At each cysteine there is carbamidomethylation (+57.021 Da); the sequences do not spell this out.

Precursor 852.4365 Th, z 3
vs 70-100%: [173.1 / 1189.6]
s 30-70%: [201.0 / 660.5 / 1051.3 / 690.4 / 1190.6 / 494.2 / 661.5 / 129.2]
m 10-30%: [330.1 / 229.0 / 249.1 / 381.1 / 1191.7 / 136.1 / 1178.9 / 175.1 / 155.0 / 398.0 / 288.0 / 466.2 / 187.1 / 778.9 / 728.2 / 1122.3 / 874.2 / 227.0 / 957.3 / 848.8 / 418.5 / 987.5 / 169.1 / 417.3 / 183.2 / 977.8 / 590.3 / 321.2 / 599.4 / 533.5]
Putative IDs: {"AELDTLSEESYKDSTLIMQLLR": "fairly high"}
Mods: none; Monoisotopic mass: 2554.2836 Da
Labelled peaks:
  173.1 a2
  1189.6 y10
  201.0 b2
  660.5 y5
  1190.6 y10+i
  494.2 y12(3+) or y8(2+)
  661.5 y5+i
  136.1 Y immonium
  175.1 y1
  288.0 y2
  957.3 y16(2+)
  848.8 y14(2+)
  987.5 y8

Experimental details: The material is from Rattus norvegicus. Sample details: material: cortical neuron lysate; time: 7 days in vitro; extract: GST-14-3-3 epsilon pull-down. Digestion protease: trypsin. Data were collected on Orbitrap Fusion. Fragment masses are of low resolution, good to about 0.5 m/z.